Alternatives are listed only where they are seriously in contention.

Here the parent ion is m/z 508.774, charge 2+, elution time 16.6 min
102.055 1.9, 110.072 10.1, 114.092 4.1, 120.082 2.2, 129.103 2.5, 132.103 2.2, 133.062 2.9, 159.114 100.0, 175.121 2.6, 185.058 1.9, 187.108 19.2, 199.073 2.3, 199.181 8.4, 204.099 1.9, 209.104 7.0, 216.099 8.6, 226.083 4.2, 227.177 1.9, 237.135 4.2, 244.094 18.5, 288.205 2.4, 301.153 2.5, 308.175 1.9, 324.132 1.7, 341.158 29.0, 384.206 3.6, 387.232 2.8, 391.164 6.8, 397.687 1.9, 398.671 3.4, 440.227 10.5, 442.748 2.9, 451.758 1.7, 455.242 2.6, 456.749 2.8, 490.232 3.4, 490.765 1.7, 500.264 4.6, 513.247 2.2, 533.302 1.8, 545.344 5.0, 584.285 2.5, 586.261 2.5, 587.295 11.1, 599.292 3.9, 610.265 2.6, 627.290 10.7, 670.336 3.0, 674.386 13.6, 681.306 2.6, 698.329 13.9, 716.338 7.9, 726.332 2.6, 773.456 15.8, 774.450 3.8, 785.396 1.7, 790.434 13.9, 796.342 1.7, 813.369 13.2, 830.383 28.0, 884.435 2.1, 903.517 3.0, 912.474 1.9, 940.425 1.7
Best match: NEVEEKLR
Reliability: confident, 99%
Mods: none
Monoisotopic mass: 1015.5298 Da
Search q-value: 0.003
Protein match: Fur family transcriptional regulator, ferric uptake regulator (SAMN02745219_00622, A0A1M6CBN9)
Termini: one end was not made by the enzyme
Residues whose order the peaks leave open: E5-K6
Peak identities:
immonium E: 102.055
y1: 175.121
a2: 216.099
b2-H2O: 226.083
b2: 244.094
y2: 288.205
y6++: 387.232
y7-H2O++: 442.748
y7++: 451.758
parent-NH3++: 500.264
y4: 545.344
y5: 674.386
y6: 773.456

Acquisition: Sample species: Desulfofundulus sp. TPOSR. Conditions of this sample: strain: TPOSR (DSM 110707); genome: GCF_011393055.1; material: cells; time: mid-exponential phase. Digested with trypsin. For these measurements the instrument was Orbitrap Exploris 480 and fragmentation was done by HCD.